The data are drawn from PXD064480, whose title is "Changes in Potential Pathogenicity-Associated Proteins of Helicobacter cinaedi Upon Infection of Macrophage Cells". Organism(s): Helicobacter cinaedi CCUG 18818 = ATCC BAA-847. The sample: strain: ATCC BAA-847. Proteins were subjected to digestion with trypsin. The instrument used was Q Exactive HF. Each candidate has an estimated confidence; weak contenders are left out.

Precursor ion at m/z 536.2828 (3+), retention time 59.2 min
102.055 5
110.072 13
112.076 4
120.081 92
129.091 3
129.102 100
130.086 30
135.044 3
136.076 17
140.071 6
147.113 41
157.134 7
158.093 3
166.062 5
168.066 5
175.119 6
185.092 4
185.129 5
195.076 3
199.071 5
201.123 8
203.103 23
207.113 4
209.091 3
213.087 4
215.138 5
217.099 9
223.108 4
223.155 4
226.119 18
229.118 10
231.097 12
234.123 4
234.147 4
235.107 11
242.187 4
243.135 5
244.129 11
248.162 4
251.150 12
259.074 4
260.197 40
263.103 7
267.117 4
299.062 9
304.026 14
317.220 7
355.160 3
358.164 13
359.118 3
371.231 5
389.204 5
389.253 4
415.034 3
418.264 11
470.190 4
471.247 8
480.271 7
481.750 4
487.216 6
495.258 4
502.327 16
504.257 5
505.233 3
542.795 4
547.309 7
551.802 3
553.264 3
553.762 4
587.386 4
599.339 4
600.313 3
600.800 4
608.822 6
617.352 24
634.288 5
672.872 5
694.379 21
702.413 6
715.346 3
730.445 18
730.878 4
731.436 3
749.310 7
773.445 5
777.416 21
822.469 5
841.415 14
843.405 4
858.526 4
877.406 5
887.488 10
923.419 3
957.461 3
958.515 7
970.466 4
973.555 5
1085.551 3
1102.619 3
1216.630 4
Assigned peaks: 102.055 = immonium E, 120.081 = immonium F, 129.102 = y1-H2O, 130.086 = y1-NH3, 147.113 = y1, 235.107 = a2, 242.187 = y2-H2O, 260.197 = y2, 263.103 = b2, 358.164 = internal-DLE, 359.118 = internal-NED, 371.231 = y3-H2O, 471.247 = internal-IDLE, 487.216 = internal-DKNE, 502.327 = y4, 505.233 = b4, 542.795 = y9-H2O++, 551.802 = y9++, 553.264 = b9++, 553.762 = b9++ iso1, 599.339 = y5-H2O, 600.313 = y5-NH3, 600.800 = b10-H2O++, 608.822 = y10++, 617.352 = y5, 634.288 = b5, 672.872 = y11++, 730.445 = y6, 730.878 = b12++, 749.310 = b6, 858.526 = y7, 877.406 = b7, 973.555 = y8, 1102.619 = y9, 1216.630 = y10
First choice: FDKNEDKIDLEIK
Confidence: 0.99
Precursor error: +1.0 ppm | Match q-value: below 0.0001 | Neutral mass: 1605.827 Da | Stretches of unproven order: F1-D2, L10-E11
Likely co-fragmented peptide: TEM[Oxidation]FETGIK (2+, m/z 536.26): 231.097 = b2, 317.220 = y3, 418.264 = y4, 547.309 = y5, 694.379 = y6, 841.415 = y7